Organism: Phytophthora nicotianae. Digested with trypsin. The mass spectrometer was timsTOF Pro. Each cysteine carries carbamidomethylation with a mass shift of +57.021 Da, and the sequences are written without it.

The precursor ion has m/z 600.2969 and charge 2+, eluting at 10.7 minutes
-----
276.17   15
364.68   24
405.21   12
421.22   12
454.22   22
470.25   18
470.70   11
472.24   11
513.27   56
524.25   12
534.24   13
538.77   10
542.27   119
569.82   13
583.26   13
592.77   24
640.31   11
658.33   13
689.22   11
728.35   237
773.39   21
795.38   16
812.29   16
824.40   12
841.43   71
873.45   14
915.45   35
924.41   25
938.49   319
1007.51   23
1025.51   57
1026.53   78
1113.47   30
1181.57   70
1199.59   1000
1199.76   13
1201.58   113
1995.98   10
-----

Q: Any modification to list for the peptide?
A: No modifications to list.

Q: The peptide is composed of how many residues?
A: The peptide has 10 residues.

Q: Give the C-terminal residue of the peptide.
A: It is arginine (R).

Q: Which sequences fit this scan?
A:
- SSSPLWHETR, probability 99%

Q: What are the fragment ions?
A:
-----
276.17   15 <y2>
364.68   24 <y5^2>
405.21   12 <y3>
421.22   12 <y6^2>
454.22   22 <?>
470.25   18 <?>
470.70   11 <?>
472.24   11 <b5>
513.27   56 <y8^2>
524.25   12 <?>
534.24   13 <?>
538.77   10 <?>
542.27   119 <y4>
569.82   13 <?>
583.26   13 <?>
592.77   24 <?>
640.31   11 <b6-H2O>
658.33   13 <?>
689.22   11 <?>
728.35   237 <y5>
773.39   21 <?>
795.38   16 <b7>
812.29   16 <?>
824.40   12 <y6-NH3>
841.43   71 <y6>
873.45   14 <?>
915.45   35 <?>
924.41   25 <?>
938.49   319 <y7>
1007.51   23 <y8-H2O>
1025.51   57 <y8>
1026.53   78 <?>
1113.47   30 <?>
1181.57   70 <?>
1199.59   1000 <p>
1199.76   13 <?>
1201.58   113 <?>
1995.98   10 <?>
-----